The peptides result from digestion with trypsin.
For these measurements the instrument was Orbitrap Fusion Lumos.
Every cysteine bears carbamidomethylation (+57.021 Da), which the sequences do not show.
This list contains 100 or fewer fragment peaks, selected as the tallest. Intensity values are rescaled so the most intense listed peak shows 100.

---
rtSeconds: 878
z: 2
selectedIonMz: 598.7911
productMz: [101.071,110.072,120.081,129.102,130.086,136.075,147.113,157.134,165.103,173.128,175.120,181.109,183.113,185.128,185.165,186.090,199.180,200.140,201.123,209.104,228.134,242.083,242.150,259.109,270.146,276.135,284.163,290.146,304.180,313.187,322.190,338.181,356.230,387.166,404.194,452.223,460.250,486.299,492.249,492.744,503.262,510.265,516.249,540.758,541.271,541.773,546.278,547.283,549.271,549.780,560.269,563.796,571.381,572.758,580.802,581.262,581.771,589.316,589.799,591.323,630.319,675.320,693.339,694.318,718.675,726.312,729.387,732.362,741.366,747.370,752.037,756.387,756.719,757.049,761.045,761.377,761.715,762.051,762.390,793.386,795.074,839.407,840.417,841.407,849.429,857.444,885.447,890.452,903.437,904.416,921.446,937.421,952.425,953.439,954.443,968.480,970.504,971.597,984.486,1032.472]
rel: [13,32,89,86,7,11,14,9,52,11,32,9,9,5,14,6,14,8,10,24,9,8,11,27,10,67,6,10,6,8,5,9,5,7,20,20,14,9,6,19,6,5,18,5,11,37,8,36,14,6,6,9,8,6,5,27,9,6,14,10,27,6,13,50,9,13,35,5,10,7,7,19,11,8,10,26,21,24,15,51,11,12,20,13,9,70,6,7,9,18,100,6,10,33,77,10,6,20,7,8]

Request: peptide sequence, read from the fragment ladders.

The precursor, m/z 598.7911 with charge state 2+, has neutral mass 1195.568 Da.

Reading from the C-terminal end, the y series starts at water plus a proton (19.018):
y1 175.120: +156.102 = R
y2 290.146: +115.026 = D
y4 460.250: +170.104 = a gap consistent with A + V, or G + L/I
y5 547.283: +87.033 = S
y6 694.318: +147.035 = M(+15.99)
y7 793.386: +99.068 = V
y8 921.446: +128.060 = Q
Delta mass, final y ion to intact peptide (MH+): 275.13 = a gap consistent with F + Q, or K + M(+15.99)

b ions, from the N-terminus, starting at a proton (1.007):
b2 276.135: +275.128 = a gap consistent with F + Q, or K + M(+15.99)
b3 404.194: +128.059 = Q
b4 503.262: +99.068 = V

Combined: [gap 275.128]QVM(ox)S[gap 170.104]DR. These steps give only the mass of each gap.

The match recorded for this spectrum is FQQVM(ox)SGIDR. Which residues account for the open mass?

275.128 Da is FQ, whose residues add up to 275.127.
170.104 Da is GI, whose residues add up to 170.106.
Peptide mass: 1195.566 Da (calculated).

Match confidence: 99%
Peak annotations:
175.120 y1
290.146 y2
460.250 y4
547.283 y5
694.318 y6
793.386 y7
921.446 y8
276.135 b2
404.194 b3
503.262 b4
630.319 y6-CH4SO
729.387 y7-CH4SO
857.444 y8-CH4SO
903.437 y8-H2O
904.416 y8-NH3
452.223 y8-H2O++
1032.472 y9-NH3
516.249 y9-H2O++
259.109 b2-NH3
387.166 b3-NH3
101.071 immonium Q
120.081 immonium F